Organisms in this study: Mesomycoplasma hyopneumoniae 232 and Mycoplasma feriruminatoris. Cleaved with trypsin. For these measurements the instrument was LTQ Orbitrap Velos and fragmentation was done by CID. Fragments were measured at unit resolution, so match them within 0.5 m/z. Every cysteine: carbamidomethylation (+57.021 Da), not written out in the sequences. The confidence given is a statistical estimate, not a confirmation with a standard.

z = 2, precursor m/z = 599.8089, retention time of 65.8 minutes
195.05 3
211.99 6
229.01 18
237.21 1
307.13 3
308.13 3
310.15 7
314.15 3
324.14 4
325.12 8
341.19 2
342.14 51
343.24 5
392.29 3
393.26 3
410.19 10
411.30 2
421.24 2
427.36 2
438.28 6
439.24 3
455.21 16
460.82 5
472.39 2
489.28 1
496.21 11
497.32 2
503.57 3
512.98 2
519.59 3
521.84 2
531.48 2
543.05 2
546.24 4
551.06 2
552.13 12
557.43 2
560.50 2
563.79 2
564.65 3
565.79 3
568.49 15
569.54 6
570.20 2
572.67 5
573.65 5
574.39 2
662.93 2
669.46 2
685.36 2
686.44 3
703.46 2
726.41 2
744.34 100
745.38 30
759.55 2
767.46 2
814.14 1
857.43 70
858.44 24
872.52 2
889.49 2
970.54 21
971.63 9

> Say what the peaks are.
* 310.15 = y2 +YK
* 439.24 = y3 +E
* 496.21 = y4 +G
* 744.34 = y6 +FT
* 857.43 = y7 +I
* 970.54 = y8 +L
* 229.01 = b2 +NN
* 342.14 = b3 +L
* 455.21 = b4 +I
* 703.46 = b6 +FT
* 421.24 = y3-H2O
* 211.99 = b2-NH3
* 324.14 = b3-H2O
* 325.12 = b3-NH3
* 438.28 = b4-NH3
* 686.44 = b6-NH3
* 314.15 = a3
* 497.32 = y4+i
* 745.38 = y6+i
* 858.44 = y7+i
* 971.63 = y8+i

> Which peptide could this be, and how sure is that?
NNLIFTGEYK (prob. 0.99)

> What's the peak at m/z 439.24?
At m/z 439.24: y3, corresponding to the last 3 residues (EYK), charge 1+.

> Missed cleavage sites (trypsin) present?
Count: 0.

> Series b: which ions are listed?
b2, b3, b4 and b6.

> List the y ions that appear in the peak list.
y2, y3, y4, y6, y7 and y8.